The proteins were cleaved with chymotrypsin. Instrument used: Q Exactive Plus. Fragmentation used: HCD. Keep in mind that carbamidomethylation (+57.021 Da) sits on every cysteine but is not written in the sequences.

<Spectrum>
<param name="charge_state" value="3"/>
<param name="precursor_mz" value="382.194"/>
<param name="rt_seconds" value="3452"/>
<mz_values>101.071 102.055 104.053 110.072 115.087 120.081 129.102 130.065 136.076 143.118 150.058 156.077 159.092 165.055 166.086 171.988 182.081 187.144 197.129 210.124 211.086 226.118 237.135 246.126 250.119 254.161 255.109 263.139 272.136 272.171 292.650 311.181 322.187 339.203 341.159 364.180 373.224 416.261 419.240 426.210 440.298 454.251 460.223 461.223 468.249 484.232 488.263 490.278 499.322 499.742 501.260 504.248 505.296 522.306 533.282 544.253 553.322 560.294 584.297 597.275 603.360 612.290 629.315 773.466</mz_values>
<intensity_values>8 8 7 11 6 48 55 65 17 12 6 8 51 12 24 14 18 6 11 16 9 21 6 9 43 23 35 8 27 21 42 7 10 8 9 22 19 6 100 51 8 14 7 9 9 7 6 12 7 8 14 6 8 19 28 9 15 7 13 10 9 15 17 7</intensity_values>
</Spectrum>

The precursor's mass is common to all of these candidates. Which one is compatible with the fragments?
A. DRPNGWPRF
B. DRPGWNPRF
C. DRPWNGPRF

B = DRPGWNPRF.

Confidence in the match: near certain
Marked peaks: 120.081 immonium F, 159.092 immonium W, 166.086 y(1), 210.124 y(3)^2, 255.109 b(2)-NH3, 272.136 b(2), 311.181 int(RPG), 322.187 y(2), 341.159 int(PGW), 419.240 y(3), 426.210 b(4), 533.282 y(4), 584.297 a(5), 612.290 b(5)